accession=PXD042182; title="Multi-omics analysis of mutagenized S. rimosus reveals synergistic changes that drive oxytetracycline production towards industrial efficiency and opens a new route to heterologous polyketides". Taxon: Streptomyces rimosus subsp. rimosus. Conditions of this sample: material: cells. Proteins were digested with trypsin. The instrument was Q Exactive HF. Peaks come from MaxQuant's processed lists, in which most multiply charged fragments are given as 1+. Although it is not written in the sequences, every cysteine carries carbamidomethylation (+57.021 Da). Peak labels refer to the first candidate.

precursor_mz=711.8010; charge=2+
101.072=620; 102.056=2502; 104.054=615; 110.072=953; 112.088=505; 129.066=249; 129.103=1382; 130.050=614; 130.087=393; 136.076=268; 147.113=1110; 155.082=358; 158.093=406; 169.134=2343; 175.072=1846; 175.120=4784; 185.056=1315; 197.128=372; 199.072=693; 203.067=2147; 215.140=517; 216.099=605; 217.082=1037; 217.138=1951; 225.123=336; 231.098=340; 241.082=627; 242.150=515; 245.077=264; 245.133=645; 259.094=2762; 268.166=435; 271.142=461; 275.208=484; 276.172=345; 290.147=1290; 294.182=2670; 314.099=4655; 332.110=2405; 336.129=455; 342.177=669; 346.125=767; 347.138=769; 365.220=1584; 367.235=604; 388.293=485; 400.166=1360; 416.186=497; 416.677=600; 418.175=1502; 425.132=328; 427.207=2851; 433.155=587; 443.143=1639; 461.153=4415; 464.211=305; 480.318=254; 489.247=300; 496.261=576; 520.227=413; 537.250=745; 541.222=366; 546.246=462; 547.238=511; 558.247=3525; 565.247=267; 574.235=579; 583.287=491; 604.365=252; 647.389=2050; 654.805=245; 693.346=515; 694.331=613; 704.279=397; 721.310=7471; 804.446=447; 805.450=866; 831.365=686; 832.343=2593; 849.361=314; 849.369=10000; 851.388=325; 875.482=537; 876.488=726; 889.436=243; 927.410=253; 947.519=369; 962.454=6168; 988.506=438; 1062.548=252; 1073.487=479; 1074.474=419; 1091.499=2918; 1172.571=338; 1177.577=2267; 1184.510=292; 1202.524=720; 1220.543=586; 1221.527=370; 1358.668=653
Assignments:
175.120	y1
290.147	y2
427.207	y3
558.247	y4
721.310	y5
849.369	y6
962.454	y7
1091.499	y8
1220.543	y9
203.067	b2
332.110	b3
461.153	b4
574.235	b5
158.093	y1-NH3
541.222	y4-NH3
704.279	y5-NH3
831.365	y6-H2O
832.343	y6-NH3
416.186	y6-H2O^2+
416.677	y6-NH3^2+
1073.487	y8-H2O
1074.474	y8-NH3
537.250	y8-H2O^2+
1202.524	y9-H2O
185.056	b2-H2O
314.099	b3-H2O
443.143	b4-H2O
175.072	a2
433.155	a4
546.246	a5
199.072	internal-SE-H2O
217.082	internal-SE
231.098	internal-EE-CO
241.082	internal-EE-H2O
242.150	internal-IQ
259.094	internal-EE
346.125	internal-SEE
101.072	Q immonium
102.056	E immonium
104.054	M immonium
110.072	H immonium
112.088	R-NH3 immonium
136.076	Y immonium
Likeliest peptide: DSEEIQYMHDR
Estimated confidence: firm, 99%
Calculated mass: 1421.5881 Da; Precursor error: -0.5 ppm; Intensity explained: 67%; Protein's organism: Streptomyces rimosus; Neutral mass: 1421.587 Da; Residues whose order the peaks leave open: D1-S2